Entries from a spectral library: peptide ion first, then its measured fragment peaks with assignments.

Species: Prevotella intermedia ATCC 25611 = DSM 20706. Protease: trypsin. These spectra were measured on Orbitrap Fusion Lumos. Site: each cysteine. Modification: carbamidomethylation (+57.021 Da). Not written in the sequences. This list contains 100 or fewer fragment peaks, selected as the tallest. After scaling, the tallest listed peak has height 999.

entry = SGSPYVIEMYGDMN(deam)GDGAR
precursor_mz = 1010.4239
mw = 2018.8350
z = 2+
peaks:
m/z 115.09 I 61
m/z 118.37 I 16
m/z 136.08 I 54 "imm. Y"
m/z 157.10 I 26 "int(SP-CO)"
m/z 158.65 I 19
m/z 159.73 I 17
m/z 171.73 I 21
m/z 175.12 I 160 "y1+"
m/z 176.81 I 23
m/z 178.24 I 164
m/z 185.09 I 41 "int(SP)"
m/z 185.16 I 25
m/z 187.51 I 19
m/z 197.84 I 19
m/z 214.08 I 26 "b3-H2O+"
m/z 218.01 I 22
m/z 232.09 I 61 "b3+"
m/z 233.13 I 369 "int(PY-CO)"
m/z 240.14 I 21
m/z 261.09 I 24 "int(EM)"
m/z 261.12 I 622 "int(PY)"
m/z 278.15 I 162
m/z 279.13 I 24
m/z 285.12 I 40
m/z 290.09 I 24
m/z 290.48 I 23
m/z 299.14 I 38
m/z 303.18 I 694 "y3+"
m/z 311.13 I 46 "b4-H2O+"
m/z 313.12 I 37
m/z 330.14 I 117 "int(SPY-H2O)"
m/z 332.20 I 82
m/z 342.20 I 30 "int(VIE)"
m/z 347.13 I 21
m/z 348.15 I 76 "int(SPY)"
m/z 350.13 I 51
m/z 360.19 I 600 "int(PYV)"
m/z 377.18 I 29
m/z 384.19 I 31
m/z 401.18 I 42 "y4-NH3+"
m/z 402.20 I 29
m/z 405.18 I 28 "int(GSPY)"
m/z 418.20 I 29 "y4+"
m/z 419.23 I 41
m/z 424.18 I 26
m/z 429.21 I 33
m/z 439.16 I 23
m/z 445.28 I 46
m/z 446.20 I 34
m/z 447.22 I 80 "int(SPYV)"
m/z 458.20 I 41 "y5-NH3+"
m/z 459.51 I 24
m/z 464.21 I 82 "a5+"
m/z 471.22 I 24
m/z 473.27 I 64 "int(PYVI)"
m/z 474.20 I 153 "b5-H2O+"
m/z 475.23 I 999 "y5+"
m/z 492.21 I 235 "b5+"
m/z 494.23 I 26
m/z 504.24 I 36
m/z 532.27 I 27
m/z 538.23 I 24
m/z 544.25 I 50
m/z 545.27 I 46
m/z 546.26 I 44
m/z 554.19 I 26
m/z 560.31 I 40
m/z 563.28 I 102 "a6+"
m/z 572.24 I 57 "y6-H2O+"
m/z 573.26 I 210 "b6-H2O+"
m/z 574.32 I 24
m/z 590.25 I 234 "y6+"
m/z 591.28 I 249 "b6+"
m/z 602.32 I 89 "int(PYVIE)"
m/z 647.44 I 25
m/z 686.35 I 61 "b7-H2O+"
m/z 704.36 I 80 "b7+"
m/z 720.31 I 31
m/z 721.29 I 536 "y7+"
m/z 733.36 I 49 "int(PYVIEM)"
m/z 815.39 I 65 "b8-H2O+"
m/z 833.40 I 59 "b8+"
m/z 836.32 I 95 "y8+"
m/z 877.41 I 29
m/z 892.36 I 49
m/z 893.34 I 565 "y9+"
m/z 1055.42 I 45
m/z 1056.40 I 569 "y10+"
m/z 1187.44 I 563 "y11+"
m/z 1298.47 I 121 "y12-H2O+"
m/z 1315.50 I 38
m/z 1316.48 I 783 "y12+"
m/z 1412.57 I 36
m/z 1428.57 I 28
m/z 1429.57 I 905 "y13+"
m/z 1511.62 I 33 "y14-NH3+"
m/z 1528.64 I 298 "y14+"
m/z 1538.66 I 27
m/z 1691.70 I 88 "y15+"
m/z 1788.75 I 39 "y16+"
$$$$
Certainty: high, 99%

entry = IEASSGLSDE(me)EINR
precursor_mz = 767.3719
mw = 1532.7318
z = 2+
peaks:
m/z 95.09 I 32
m/z 95.10 I 35
m/z 97.73 I 40
m/z 102.05 I 74 "imm. E"
m/z 107.11 I 53
m/z 110.07 I 104
m/z 120.08 I 222
m/z 121.09 I 56
m/z 125.81 I 47
m/z 129.10 I 153
m/z 129.36 I 48
m/z 136.08 I 300
m/z 147.11 I 70
m/z 159.08 I 64 "int(AS)"
m/z 175.12 I 132 "y1+"
m/z 195.69 I 63
m/z 215.14 I 670 "a2+"
m/z 237.12 I 340
m/z 243.13 I 820 "b2+"
m/z 246.12 I 75
m/z 249.16 I 154
m/z 265.12 I 128
m/z 272.93 I 68
m/z 277.15 I 70
m/z 279.10 I 129
m/z 289.16 I 159 "y2+"
m/z 314.17 I 217 "b3+"
m/z 315.18 I 73
m/z 341.12 I 69
m/z 345.18 I 87 "int(SSGL)"
m/z 402.25 I 173 "y3+"
m/z 443.14 I 98
m/z 446.22 I 259
m/z 531.29 I 141 "y4+"
m/z 674.35 I 439 "y5+"
m/z 725.86 I 138
m/z 789.37 I 218 "y6+"
m/z 860.59 I 81
m/z 876.40 I 999 "y7+"
m/z 989.49 I 238 "y8+"
m/z 1046.51 I 471 "y9+"
m/z 1133.54 I 578 "y10+"
m/z 1220.57 I 368 "y11+"
m/z 1221.57 I 368 "y11+ isotope"
m/z 1274.59 I 85 "y12-NH3+"
m/z 1291.61 I 570 "y12+"
$$$$
Certainty: fairly high, 85%

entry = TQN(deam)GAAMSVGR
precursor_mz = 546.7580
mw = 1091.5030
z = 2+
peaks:
m/z 84.04 I 33 "imm. Q-NH3"
m/z 84.08 I 10
m/z 86.10 I 27
m/z 101.07 I 23 "imm. Q"
m/z 119.07 I 15
m/z 119.08 I 23
m/z 119.08 I 461
m/z 129.07 I 11 "int(GA)"
m/z 129.10 I 55
m/z 136.08 I 18
m/z 147.11 I 19
m/z 158.09 I 12 "y1-NH3+"
m/z 169.06 I 11
m/z 175.12 I 40 "y1+"
m/z 178.05 I 20
m/z 185.09 I 11
m/z 185.17 I 27
m/z 186.09 I 21
m/z 195.08 I 185
m/z 202.12 I 47 "a2+"
m/z 209.09 I 14
m/z 212.10 I 53 "b2-H2O+"
m/z 213.09 I 25 "b2-NH3+"
m/z 213.16 I 13
m/z 226.12 I 20
m/z 230.09 I 11
m/z 230.10 I 12
m/z 230.11 I 352 "b2+"
m/z 232.14 I 53 "y2+"
m/z 243.15 I 20
m/z 244.09 I 16 "int(QN(deam))"
m/z 284.09 I 19
m/z 309.12 I 11
m/z 310.11 I 12
m/z 315.13 I 15 "int(N(deam)GAA)"
m/z 315.20 I 40
m/z 324.08 I 10
m/z 327.13 I 34 "b3-H2O+"
m/z 331.21 I 24 "y3+"
m/z 345.14 I 11 "b3+"
m/z 354.18 I 16
m/z 355.13 I 55
m/z 372.19 I 36
m/z 418.24 I 127 "y4+"
m/z 426.17 I 37
m/z 438.17 I 13
m/z 487.23 I 91 "y10-H2O++"
m/z 496.24 I 11 "y10++"
m/z 496.80 I 19
m/z 507.23 I 12
m/z 507.73 I 38
m/z 520.24 I 17
m/z 520.74 I 21
m/z 529.24 I 23
m/z 537.76 I 21 "prec-H2O++"
m/z 538.26 I 22 "prec-H2O++ isotope"
m/z 540.31 I 10
m/z 548.83 I 22
m/z 549.28 I 145 "y5+"
m/z 620.32 I 164 "y6+"
m/z 691.36 I 77 "y7+"
m/z 725.46 I 92
m/z 748.38 I 195 "y8+"
m/z 817.40 I 19
m/z 845.40 I 33 "y9-H2O+"
m/z 846.39 I 68 "y9-NH3+"
m/z 854.50 I 32
m/z 863.41 I 999 "y9+"
m/z 883.40 I 66
m/z 896.48 I 15
m/z 974.44 I 78 "y10-NH3+"
m/z 992.47 I 10
$$$$
Certainty: high, 99%